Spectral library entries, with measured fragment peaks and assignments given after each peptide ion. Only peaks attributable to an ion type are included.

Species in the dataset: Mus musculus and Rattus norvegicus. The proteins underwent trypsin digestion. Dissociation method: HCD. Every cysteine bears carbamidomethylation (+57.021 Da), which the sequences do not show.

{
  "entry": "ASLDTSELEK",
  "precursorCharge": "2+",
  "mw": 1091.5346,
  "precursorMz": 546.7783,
  "m_z": [102.056,129.103,130.087,131.082,141.066,147.114,159.077,254.151,258.145,276.157,316.152,318.132,330.167,387.191,389.241,431.214,433.158,458.734,518.283,605.316,706.364,803.382,821.391,916.462,934.478,1021.506],
  "abundance": [0.05,0.30,0.08,0.30,0.06,0.21,0.37,0.17,0.11,0.12,0.07,0.03,0.08,0.03,0.17,0.04,0.07,0.06,0.06,0.21,0.51,0.20,1.00,0.05,0.34,0.09],
  "ion": ["imm. E","y1-H2O","y1-NH3","a2","b2-H2O","y1","b2","b3-H2O","y2-H2O","y2","int SLD","int TSE","int LDT","b4","y3","int TSEL","int DTSE","y8-H2O++","y4","y5","y6","y7-H2O","y7","y8-H2O","y8","y9"]
}
Estimated probability: 99%

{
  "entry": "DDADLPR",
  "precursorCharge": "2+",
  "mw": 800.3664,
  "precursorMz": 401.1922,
  "m_z": [112.087,157.109,158.093,159.077,175.120,187.071,203.067,231.062,255.146,272.173,385.257,500.284,571.322],
  "abundance": [0.09,0.03,0.12,0.09,1.00,0.04,0.32,0.33,0.20,0.37,0.62,0.39,0.38],
  "ion": ["imm. R-NH3","y1-H2O","y1-NH3","int DA-CO","y1","int DA","a2","b2","y2-NH3","y2","y3","y4","y5"]
}
Estimated probability: 98%